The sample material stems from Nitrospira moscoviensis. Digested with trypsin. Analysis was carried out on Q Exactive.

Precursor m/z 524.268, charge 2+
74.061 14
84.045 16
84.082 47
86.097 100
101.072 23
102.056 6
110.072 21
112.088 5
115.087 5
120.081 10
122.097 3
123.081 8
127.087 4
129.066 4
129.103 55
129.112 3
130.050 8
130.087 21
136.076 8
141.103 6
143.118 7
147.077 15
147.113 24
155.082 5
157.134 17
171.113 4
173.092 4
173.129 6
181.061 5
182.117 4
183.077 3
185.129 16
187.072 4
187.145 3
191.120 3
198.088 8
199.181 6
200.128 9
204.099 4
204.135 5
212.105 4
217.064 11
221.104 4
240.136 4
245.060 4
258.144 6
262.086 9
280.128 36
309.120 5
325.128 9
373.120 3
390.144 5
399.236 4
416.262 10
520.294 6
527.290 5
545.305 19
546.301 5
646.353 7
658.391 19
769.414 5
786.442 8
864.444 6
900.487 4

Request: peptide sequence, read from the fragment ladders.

The precursor appears at m/z 524.268 with charge 2+; its neutral mass is 1046.521 Da.

Starting from water plus a proton (19.018), the y series reads from the C-terminus:
y1 147.077: +128.059 = Q
y3 416.262: +269.185 = a gap that fits L/I + R (order open)
y4 545.305: +129.043 = E
y5 658.391: +113.086 = L/I
y6 786.442: +128.051 = Q
y7 900.487: +114.045 = N
From the last y ion to the intact peptide (MH+): 147.04 = M(+15.99)

b-ion ladder, read starting at the N-terminus, from a single proton (1.007):
b2 262.086: +261.079 = a gap that fits M(+15.99) + N (order open)
b3 390.144: +128.058 = Q

These steps get as far as M(ox)NQLE<gap 269.185>Q, leaving the gaps open. Each L may be isoleucine.

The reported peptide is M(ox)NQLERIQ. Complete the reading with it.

RI accounts for the 269.185 gap (calc. 269.185).
Its calculated mass is 1046.518 Da, and the precursor gives 1046.521.

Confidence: confident
Fragment assignments: 84.045 imm. E-H2O; 86.097 imm. L/I; 101.072 imm. Q; 102.056 imm. E; 112.088 imm. R-NH3; 129.066 y1-H2O; 129.112 imm. R; 130.050 y1-NH3; 147.077 y1; 198.088 b2-CH4SO; 245.060 b2-NH3; 262.086 b2; 373.120 b3-NH3; 390.144 b3; 399.236 y3-NH3; 416.262 y3; 527.290 y4-H2O; 545.305 y4; 658.391 y5; 769.414 y6-NH3; 786.442 y6; 900.487 y7